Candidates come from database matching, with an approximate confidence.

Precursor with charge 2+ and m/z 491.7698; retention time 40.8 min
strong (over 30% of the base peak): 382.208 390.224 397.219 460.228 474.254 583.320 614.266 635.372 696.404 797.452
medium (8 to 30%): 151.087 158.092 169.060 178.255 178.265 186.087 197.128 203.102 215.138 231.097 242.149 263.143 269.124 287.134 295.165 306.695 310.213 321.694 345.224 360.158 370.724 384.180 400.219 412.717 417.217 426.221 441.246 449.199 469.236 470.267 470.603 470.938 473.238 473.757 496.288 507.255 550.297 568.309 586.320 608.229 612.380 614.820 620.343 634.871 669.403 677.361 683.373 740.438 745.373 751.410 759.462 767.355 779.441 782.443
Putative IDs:
- NATLSVHQL, probability 99%
Formula: C42H71N13O14
Mass error: +0.7 ppm
Share of listed intensity explained: 49%
Bond coverage: 6 of 8
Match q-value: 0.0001
Order not fixed by the main ion series: N1-A2, H7-Q8
Fragment assignments: 158.092 a(2); 169.060 b(2)-NH3; 186.087 b(2); 197.128 internal TL-H2O; 215.138 internal TL; 242.149 y(2)-H2O; 269.124 b(3)-H2O; 287.134 b(3); 382.208 b(4)-H2O; 390.224 y(7)-H2O^2+; 397.219 y(3); 400.219 b(4); 417.217 b(8)-H2O^2+; 426.221 b(8)^2+; 469.236 b(5)-H2O; 496.288 y(4); 568.309 b(6)-H2O; 583.320 y(5); 586.320 b(6); 696.404 y(6); 779.441 y(7)-H2O; 797.452 y(7)

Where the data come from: Derived from Homo sapiens. Enzyme field: none; sample not digested. MS instrument: Orbitrap Fusion Lumos | fragmentation: CID.